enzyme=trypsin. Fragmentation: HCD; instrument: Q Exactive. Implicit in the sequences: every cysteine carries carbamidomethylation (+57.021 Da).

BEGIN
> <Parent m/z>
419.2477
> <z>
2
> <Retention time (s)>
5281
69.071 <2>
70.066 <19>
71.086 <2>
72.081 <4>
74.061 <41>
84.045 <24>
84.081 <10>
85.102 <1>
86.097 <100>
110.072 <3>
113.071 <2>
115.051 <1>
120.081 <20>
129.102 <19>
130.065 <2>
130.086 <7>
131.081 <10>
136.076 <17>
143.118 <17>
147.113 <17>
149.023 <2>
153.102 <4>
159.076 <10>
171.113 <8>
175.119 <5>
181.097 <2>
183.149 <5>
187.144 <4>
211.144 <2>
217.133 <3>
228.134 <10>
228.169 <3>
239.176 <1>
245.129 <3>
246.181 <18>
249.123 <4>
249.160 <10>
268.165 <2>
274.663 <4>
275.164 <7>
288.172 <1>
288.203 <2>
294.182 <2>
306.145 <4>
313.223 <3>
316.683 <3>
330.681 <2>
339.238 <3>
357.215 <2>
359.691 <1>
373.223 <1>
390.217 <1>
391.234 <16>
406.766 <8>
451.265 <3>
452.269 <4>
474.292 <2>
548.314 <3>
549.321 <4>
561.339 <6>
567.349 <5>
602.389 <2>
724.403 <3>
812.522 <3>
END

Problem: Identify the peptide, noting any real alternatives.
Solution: IYGLPFK
Est. probability: 0.99

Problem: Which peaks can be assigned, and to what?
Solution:
70.066	immonium P
84.081	immonium K-NH3
86.097	immonium L/I
120.081	immonium F
129.102	y1-H2O
130.086	y1-NH3
136.076	immonium Y
143.118	internal GL-CO
147.113	y1
171.113	internal GL
183.149	internal LP-CO
211.144	internal LP
217.133	internal PF-CO
245.129	internal PF
249.160	a2
268.165	internal GLP
294.182	y2
373.223	y3-H2O
391.234	y3
561.339	y5
724.403	y6

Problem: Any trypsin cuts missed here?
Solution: Zero missed sites.

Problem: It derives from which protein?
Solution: Dynein light intermediate chain (NEMVEDRAFT_v1g40628, A7RRH9), residues 252 to 258.

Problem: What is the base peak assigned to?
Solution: The annotation at m/z 86.097 is immonium L/I, which stands for the immonium ion of leucine or isoleucine.